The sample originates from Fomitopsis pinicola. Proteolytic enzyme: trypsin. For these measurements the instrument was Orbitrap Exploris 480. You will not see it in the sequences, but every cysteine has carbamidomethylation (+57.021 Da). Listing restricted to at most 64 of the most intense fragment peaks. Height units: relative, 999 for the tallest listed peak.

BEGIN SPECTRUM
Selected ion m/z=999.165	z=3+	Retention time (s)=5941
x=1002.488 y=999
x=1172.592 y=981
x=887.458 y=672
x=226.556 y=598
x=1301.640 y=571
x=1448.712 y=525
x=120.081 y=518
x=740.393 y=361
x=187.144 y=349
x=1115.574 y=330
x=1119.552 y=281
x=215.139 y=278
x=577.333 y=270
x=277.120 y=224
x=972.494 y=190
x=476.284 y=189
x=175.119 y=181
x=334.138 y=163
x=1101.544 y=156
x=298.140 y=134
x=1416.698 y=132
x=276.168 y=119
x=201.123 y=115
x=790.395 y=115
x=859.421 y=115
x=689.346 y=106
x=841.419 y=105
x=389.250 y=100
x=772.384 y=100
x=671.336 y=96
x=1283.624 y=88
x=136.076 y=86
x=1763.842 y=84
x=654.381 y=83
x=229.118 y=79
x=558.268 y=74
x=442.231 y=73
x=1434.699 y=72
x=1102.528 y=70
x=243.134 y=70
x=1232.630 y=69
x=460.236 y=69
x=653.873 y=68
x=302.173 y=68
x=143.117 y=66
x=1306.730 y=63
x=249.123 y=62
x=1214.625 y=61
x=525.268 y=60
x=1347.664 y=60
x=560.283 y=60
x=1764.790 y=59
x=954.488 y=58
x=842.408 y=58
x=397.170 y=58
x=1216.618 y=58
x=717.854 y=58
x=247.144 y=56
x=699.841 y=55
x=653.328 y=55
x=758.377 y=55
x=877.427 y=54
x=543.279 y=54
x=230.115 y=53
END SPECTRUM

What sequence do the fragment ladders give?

Neutral mass 2994.473 Da (precursor m/z 999.165, 3+).

With water plus a proton (19.018) as the starting point, the y ladder from the C-terminus reads:
y1 175.119: +156.101 = R
y2 276.168: +101.049 = T
y3 389.250: +113.082 = L/I
y4 476.284: +87.034 = S
y5 577.333: +101.049 = T
y6 740.393: +163.060 = Y
y7 887.458: +147.065 = F
y8 1002.488: +115.030 = D
y9 1115.574: +113.086 = L/I
y10 1172.592: +57.018 = G
y11 1301.640: +129.048 = E
y12 1448.712: +147.072 = F
y ion 1763.842: +315.130 = tentatively E + W, order unknown
Step from the final y ion to the whole peptide (MH+): 1231.64 = a stretch of undetermined residues

b ladder (N-terminus first), start = proton (1.007):
b2 215.139: +214.132 = tentatively L/I + T, order unknown
b3 302.173: +87.034 = S
b5 460.236: +158.063 = tentatively A + S, or G + T, order unknown
b7 689.346: +229.110 = tentatively Q + T, order unknown
b8 790.395: +101.049 = T
b9 877.427: +87.032 = S
b11 1119.552: +242.125 = tentatively E + L/I, or K + N, order unknown
b12 1232.630: +113.078 = L/I
b13 1347.664: +115.034 = D
b14 1434.699: +87.035 = S

Given the precursor mass, the b ion at 1434.699 and the y ion at 1448.712 break bonds that are 113.08 apart: L/I

Reading, N- to C-terminus: (214.132 Da)S(158.063 Da)(229.110 Da)TS(242.125 Da)LDSLFEGLDFYTSLTR (unresolved stretches are given as masses). Read L as L or I.

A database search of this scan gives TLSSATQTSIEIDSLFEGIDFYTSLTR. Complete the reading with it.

Gap 214.132 -> TL (214.132)
Gap 158.063 -> SA (158.069)
Gap 229.110 -> TQ (229.106)
Gap 242.125 -> IE (242.127)
The whole peptide comes to 2994.471 Da, against 2994.473 measured.

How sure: 99%
Ion assignments:
120.081 imm(F)
136.076 imm(Y)
175.119 y1
187.144 a2
201.123 int(LS)
215.139 b2
229.118 int(ID)
230.115 int(TQ)
243.134 int(IE)
249.123 int(FE-CO)
276.168 y2
277.120 int(FE)
302.173 b3
334.138 int(FEG)
389.250 y3
442.231 b5-H2O
460.236 b5
476.284 y4
543.279 b6-H2O
577.333 y5
671.336 b7-H2O
689.346 b7
740.393 y6
772.384 b8-H2O
790.395 b8
859.421 b9-H2O
877.427 b9
887.458 y7
972.494 b10-H2O
1002.488 y8
1101.544 b11-H2O
1102.528 b11-NH3
1115.574 y9
1119.552 b11
1172.592 y10
1214.625 b12-H2O
1232.630 b12
1283.624 y11-H2O
1301.640 y11
1347.664 b13
1416.698 b14-H2O
1434.699 b14
1448.712 y12
1763.842 y15